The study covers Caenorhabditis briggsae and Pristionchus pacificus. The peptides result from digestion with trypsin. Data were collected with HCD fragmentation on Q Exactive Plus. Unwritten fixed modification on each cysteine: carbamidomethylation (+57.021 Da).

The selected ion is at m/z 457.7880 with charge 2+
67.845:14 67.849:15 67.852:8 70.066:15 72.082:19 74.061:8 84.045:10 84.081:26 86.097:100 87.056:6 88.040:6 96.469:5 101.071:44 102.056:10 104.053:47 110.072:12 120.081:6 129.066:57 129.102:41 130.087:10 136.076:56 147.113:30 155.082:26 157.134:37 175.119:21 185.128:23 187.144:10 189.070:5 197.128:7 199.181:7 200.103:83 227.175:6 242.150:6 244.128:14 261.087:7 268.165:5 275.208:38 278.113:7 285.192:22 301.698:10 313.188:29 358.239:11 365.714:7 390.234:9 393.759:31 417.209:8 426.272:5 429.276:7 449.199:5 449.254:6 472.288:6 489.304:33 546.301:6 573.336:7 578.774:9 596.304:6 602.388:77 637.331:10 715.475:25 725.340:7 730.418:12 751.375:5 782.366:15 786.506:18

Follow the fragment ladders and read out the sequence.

A precursor at m/z 457.7880 with charge 2+ means a neutral mass of 913.561 Da.

From a start of water plus a proton (19.018), the y ions read from the C-terminal end:
y1 147.113: +128.095 = K
y2 275.208: +128.095 = K
y3 390.234: +115.026 = D
y4 489.304: +99.070 = V
y5 602.388: +113.084 = L/I
y6 715.475: +113.087 = L/I
y7 786.506: +71.031 = A
Mass difference, last y ion to MH+: 128.06 = a gap that may be Q, or A + G (this step gives no order)

From a start of one proton (1.007), the b ions read from the N-terminal end:
b ion 129.066: +128.059 = a gap that may be Q, or A + G (this step gives no order)
b ion 200.103: +71.037 = A
b ion 313.188: +113.085 = L/I
b ion 426.272: +113.084 = L/I

Partial sequence: [128.059 Da]ALLVDKK. I and L are not distinguished.

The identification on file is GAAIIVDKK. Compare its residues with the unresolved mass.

Gap 128.059 -> GA (128.059)
Total: 913.560 Da calculated, 913.561 Da from the precursor.

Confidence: 99%
Identified fragments: {"y1": 147.11, "y2": 275.21, "y3": 390.23, "y4": 489.30, "y5": 602.39, "y5^2": 301.70, "y6": 715.48, "y6^2": 358.24, "y7": 786.51, "y7^2": 393.76, "y8^2": 429.28, "b2": 129.07, "b3": 200.10, "b4": 313.19, "b5": 426.27, "y1-H2O": 129.10, "y1-NH3": 130.09, "a2": 101.07, "a4": 285.19, "AI-CO internal": 157.13, "AI internal": 185.13, "II-CO internal": 199.18, "II internal": 227.18, "DK internal": 244.13, "immonium V": 72.08, "immonium K-NH3": 84.08, "immonium L/I": 86.10, "immonium D": 88.04}